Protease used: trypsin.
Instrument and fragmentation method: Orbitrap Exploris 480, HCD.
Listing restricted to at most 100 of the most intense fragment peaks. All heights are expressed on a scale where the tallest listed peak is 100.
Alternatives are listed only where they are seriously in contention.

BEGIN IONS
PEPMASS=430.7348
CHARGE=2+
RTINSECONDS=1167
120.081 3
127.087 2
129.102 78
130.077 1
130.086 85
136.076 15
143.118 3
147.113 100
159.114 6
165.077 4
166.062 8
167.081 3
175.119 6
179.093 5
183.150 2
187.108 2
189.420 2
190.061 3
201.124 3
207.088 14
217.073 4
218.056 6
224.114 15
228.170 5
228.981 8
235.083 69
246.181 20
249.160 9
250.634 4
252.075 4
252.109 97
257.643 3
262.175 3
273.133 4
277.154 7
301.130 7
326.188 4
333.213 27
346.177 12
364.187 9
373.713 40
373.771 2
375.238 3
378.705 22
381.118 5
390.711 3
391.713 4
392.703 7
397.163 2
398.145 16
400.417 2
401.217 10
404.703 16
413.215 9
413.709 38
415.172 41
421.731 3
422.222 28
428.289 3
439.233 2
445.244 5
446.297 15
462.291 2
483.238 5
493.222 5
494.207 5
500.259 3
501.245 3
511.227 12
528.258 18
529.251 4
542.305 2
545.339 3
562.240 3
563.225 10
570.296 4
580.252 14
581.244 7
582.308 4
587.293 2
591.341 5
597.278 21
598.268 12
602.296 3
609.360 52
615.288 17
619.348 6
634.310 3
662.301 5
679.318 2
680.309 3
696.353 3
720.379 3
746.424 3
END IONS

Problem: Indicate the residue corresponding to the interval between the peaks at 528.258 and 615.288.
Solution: Observed difference: 87.030. Matching residue: serine (S). Residue mass: 87.032.

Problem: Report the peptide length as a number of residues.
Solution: A total of 7 residues.

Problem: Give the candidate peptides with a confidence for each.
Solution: NHYISVK
Match probability: 99%
Next best: n/a

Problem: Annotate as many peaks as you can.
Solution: y(1) at 147.113, y(2) at 246.181, y(3) at 333.213, y(4) at 446.297, y(5) at 609.360, y(6) at 746.424, y(6)^2 at 373.713, b(2) at 252.109, b(3) at 415.172, b(4) at 528.258, b(5) at 615.288, y(1)-H2O at 129.102, y(1)-NH3 at 130.086, y(2)-H2O at 228.170, y(4)-H2O at 428.289, b(2)-NH3 at 235.083, b(3)-H2O at 397.163, b(3)-NH3 at 398.145, b(4)-NH3 at 511.227, b(5)-H2O at 597.278, b(6)-H2O at 696.353, a(2) at 224.114, a(4) at 500.259, a(5) at 587.293, parent-H2O^2 at 421.731, parent-NH3^2 at 422.222, SV-CO internal at 159.114, SV internal at 187.108, IS internal at 201.124, YI-CO internal at 249.160, HY-CO internal at 273.133, YI internal at 277.154, HY internal at 301.130, YIS-H2O internal at 346.177, YIS internal at 364.187, HYIS internal at 501.245, Y immonium at 136.076

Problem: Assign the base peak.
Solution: The peak at m/z 147.113 is y(1): the last residue (K), charge 1+.

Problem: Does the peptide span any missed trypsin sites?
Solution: No.

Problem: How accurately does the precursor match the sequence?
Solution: The computed m/z is 430.7349; the error is therefore -0.2 ppm.